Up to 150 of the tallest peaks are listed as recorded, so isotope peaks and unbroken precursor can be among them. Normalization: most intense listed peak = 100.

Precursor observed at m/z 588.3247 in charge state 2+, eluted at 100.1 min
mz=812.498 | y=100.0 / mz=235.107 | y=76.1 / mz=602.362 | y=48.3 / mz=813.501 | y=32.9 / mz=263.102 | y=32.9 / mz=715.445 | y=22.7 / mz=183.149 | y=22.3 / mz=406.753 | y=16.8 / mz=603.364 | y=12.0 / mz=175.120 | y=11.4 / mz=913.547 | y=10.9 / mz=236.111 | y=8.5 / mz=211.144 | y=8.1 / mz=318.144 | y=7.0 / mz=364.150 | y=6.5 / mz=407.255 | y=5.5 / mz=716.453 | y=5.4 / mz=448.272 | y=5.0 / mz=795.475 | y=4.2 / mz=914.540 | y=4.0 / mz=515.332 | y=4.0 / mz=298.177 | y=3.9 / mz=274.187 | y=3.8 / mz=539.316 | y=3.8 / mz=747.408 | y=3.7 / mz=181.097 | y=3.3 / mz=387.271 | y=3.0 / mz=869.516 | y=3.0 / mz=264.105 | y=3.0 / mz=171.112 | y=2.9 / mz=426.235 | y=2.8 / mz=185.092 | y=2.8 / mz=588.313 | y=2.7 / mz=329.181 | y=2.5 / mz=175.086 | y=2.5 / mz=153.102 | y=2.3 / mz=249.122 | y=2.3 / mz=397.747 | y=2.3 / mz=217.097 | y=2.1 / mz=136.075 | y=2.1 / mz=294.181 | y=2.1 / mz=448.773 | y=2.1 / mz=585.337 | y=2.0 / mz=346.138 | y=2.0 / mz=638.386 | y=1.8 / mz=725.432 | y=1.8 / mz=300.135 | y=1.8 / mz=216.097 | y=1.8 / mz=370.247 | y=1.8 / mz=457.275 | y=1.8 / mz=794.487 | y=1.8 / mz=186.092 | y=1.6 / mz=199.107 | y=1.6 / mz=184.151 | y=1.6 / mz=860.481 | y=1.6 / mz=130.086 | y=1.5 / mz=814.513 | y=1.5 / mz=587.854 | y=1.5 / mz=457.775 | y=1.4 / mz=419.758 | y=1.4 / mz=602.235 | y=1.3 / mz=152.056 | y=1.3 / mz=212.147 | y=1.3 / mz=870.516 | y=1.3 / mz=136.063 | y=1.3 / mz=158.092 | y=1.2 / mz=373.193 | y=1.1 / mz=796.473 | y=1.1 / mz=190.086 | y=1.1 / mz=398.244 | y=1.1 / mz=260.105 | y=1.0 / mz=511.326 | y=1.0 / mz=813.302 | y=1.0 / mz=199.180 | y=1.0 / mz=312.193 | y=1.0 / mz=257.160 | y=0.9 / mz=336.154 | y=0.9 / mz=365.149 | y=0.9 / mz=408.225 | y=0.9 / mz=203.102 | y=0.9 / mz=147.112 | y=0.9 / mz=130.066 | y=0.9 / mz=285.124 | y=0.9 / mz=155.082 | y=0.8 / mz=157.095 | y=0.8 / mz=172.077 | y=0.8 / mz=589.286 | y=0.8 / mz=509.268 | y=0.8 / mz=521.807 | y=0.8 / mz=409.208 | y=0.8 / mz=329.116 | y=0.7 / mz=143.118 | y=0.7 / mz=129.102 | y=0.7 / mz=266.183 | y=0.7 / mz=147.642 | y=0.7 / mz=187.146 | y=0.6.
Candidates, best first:
1) DFTPISQLVR (prob. 99%)
Modifications: none
Molecular formula: C53H86N14O16
Precursor error: +0.2 ppm
Bond coverage: 8 of 9
Protein: Extra-cytoplasmic Solute Receptor (bug, Q1LJB2)
Taxon: Cupriavidus metallidurans
Peak identities: 175.120 -> y1, 274.187 -> y2, 387.271 -> y3, 515.332 -> y4, 602.362 -> y5, 715.445 -> y6, 812.498 -> y7, 406.753 -> y7++, 913.547 -> y8, 457.275 -> y8++, 263.102 -> b2, 364.150 -> b3, 158.092 -> y1-NH3, 257.160 -> y2-NH3, 370.247 -> y3-NH3, 585.337 -> y5-NH3, 794.487 -> y7-H2O, 795.475 -> y7-NH3, 397.747 -> y7-H2O++, 398.244 -> y7-NH3++, 448.272 -> y8-H2O++, 521.807 -> y9-H2O++, 346.138 -> b3-H2O, 235.107 -> a2, 336.154 -> a3, 171.112 -> TP-CO internal, 181.097 -> TP-H2O internal, 183.149 -> PI-CO internal, 199.107 -> TP internal, 211.144 -> PI internal, 216.097 -> SQ internal, 249.122 -> FT internal, 294.181 -> TPI-H2O internal, 298.177 -> PIS internal, 312.193 -> TPI internal, 329.181 -> ISQ internal, 426.235 -> PISQ internal, 539.316 -> PISQL internal, 638.386 -> PISQLV internal, 184.151 -> PI-CO internal isotope, 212.147 -> PI internal isotope, 236.111 -> a2 isotope, 264.105 -> b2 isotope, 407.255 -> y7++ isotope, 448.773 -> y8-H2O++ isotope, 457.775 -> y8++ isotope, 603.364 -> y5 isotope, 716.453 -> y6 isotope, 796.473 -> y7-NH3 isotope, 813.501 -> y7 isotope

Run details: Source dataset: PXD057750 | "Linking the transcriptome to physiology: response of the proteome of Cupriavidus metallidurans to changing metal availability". Derived from Cupriavidus metallidurans CH34. Conditions of this sample: medium: Tris-buffered mineral salt medium with sodium gluconate. The protease used was trypsin. These are HCD spectra acquired on Orbitrap Exploris 480.